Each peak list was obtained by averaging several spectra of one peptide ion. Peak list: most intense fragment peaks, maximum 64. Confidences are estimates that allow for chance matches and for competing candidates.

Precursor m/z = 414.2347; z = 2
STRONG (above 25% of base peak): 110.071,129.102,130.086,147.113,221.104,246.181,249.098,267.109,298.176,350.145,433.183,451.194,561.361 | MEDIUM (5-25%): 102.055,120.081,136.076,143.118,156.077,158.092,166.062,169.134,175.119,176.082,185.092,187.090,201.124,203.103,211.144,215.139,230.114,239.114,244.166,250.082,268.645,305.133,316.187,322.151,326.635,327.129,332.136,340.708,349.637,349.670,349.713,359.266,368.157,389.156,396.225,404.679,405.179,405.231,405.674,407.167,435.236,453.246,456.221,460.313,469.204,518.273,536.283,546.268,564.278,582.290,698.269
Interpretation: EHTTIVK [0.99]
Molecular formula: C36H62N10O12
Bond coverage: 6 of 6
Identified fragments: 147.113 -> y1 | 130.086 -> y1-NH3 | 129.102 -> y1-H2O | 267.109 -> b2 | 451.194 -> b4-H2O | 249.098 -> b2-H2O | 110.071 -> imm(H) | 246.181 -> y2 | 350.145 -> b3-H2O | 298.176 -> TTI-H2O internal | 561.361 -> y5 | 239.114 -> a2 | 564.278 -> b5-H2O | 469.204 -> b4 | 368.157 -> b3 | 349.713 -> y6(2+) | 102.055 -> a1 | 203.103 -> TT internal | 316.187 -> TTI internal | 405.231 -> precursor-H2O(2+) | 340.708 -> y6-H2O(2+) | 185.092 -> TT-H2O internal | 460.313 -> y4 | 453.246 -> HTTI internal | 215.139 -> TI internal | 359.266 -> y3 | 582.290 -> b5

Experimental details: The sample originates from Escherichia coli. The data were collected using HCD fragmentation.